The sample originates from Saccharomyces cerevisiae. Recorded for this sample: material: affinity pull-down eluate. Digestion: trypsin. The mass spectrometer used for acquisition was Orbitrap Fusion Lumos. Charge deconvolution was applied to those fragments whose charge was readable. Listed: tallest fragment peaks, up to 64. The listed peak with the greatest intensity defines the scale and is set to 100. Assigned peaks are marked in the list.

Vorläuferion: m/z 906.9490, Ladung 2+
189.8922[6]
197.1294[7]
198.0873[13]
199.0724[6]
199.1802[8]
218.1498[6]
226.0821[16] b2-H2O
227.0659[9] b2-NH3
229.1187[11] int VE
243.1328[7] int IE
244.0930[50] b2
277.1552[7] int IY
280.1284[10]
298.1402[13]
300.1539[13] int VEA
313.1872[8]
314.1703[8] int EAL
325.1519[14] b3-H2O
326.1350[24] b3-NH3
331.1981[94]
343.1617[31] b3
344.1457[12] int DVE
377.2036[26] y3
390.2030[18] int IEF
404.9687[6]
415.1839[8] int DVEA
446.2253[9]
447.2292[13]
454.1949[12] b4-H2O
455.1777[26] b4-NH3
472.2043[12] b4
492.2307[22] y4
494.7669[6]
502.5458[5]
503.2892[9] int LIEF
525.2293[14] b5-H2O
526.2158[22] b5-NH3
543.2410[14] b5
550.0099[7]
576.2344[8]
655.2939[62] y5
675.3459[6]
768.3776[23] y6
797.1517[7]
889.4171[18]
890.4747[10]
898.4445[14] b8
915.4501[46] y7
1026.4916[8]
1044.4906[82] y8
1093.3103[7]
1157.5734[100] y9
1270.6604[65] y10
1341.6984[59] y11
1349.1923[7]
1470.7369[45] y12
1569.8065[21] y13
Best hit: QDVEALIEFIYDTEK - 99%
Elemental formula: C82H125N17O29
Monoisotopic mass: 1811.8829 Da
Precursor mass error: +0.3 ppm
Intensity explained: 76%
Backbone bonds with an ion: 11 of 14
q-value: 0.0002
From protein: Fatty acid synthase subunit alpha (FAS2, P19097)
Residues whose order the peaks leave open: Q1-D2, T13-K15